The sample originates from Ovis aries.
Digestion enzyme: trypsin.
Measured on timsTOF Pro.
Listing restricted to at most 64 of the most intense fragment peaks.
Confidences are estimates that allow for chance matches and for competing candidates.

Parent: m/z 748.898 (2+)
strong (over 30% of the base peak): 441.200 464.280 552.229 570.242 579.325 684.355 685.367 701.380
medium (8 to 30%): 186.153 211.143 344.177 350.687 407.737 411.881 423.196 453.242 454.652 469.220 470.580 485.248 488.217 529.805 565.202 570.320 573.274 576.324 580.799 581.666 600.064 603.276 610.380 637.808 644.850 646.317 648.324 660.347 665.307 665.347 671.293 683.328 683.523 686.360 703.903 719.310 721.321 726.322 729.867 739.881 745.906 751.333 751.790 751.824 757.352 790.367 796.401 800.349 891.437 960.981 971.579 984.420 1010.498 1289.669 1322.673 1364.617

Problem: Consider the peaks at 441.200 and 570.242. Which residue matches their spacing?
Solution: Difference 129.042, in line with glutamate (E) (residue mass 129.043).

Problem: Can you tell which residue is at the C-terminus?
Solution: It is arginine (R).

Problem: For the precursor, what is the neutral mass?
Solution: The m/z less the proton mass (1.00728), all multiplied by 2, is 1495.781 Da.

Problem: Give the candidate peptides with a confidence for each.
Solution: [-17.0265]-QVETELLPC[+57.0215]LRR
Confidence in the match: confident

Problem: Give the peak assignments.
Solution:
y5: 701.380
y6²⁺: 407.737
y7²⁺: 464.280
y9²⁺: 579.325
b4: 441.200
b5: 570.242
b6: 683.328
b7: 796.401
b11: 1322.673
y5-NH3: 684.355
y9-H2O²⁺: 570.320
b4-H2O: 423.196
b5-H2O: 552.229
b6-H2O: 665.307
parent-H2O²⁺: 739.881
int LP: 211.143

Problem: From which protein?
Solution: Uncharacterized protein (AKR7A2, A0AC11B5M3), residues 216 to 227; the same sequence is also encoded elsewhere (other genes: 2).

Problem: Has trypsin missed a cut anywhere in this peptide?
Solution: Missed sites: 1, after R11.